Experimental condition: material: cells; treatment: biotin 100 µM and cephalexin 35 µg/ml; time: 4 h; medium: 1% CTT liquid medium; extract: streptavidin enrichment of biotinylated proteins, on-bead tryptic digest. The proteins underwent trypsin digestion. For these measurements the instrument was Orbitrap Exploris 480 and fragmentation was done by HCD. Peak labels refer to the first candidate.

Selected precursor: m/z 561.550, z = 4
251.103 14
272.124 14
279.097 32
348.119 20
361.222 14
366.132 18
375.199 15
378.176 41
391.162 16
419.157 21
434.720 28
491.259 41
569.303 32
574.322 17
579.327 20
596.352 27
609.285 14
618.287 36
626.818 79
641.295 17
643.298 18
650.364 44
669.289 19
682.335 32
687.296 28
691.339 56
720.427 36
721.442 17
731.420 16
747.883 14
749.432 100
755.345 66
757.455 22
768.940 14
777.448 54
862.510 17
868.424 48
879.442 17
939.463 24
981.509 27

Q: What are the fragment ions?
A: 272.124 internal-DGV; 375.199 y3; 378.176 y6++; 434.720 y7++; 491.259 y8++; 569.303 y10++; 618.287 y5; 626.818 y11++; 650.364 b7; 682.335 y12-H2O++; 691.339 y12++; 731.420 b8-H2O; 747.883 y13++; 749.432 b8; 755.345 y6; 862.510 b9; 868.424 y7; 981.509 y8

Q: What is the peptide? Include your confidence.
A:
* GIIHTAGVLEDGVILHQDAER 99%

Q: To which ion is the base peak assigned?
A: m/z: 749.432 | Ion: b8 | Description: the first 8 residues (GIIHTAGV), charge 1+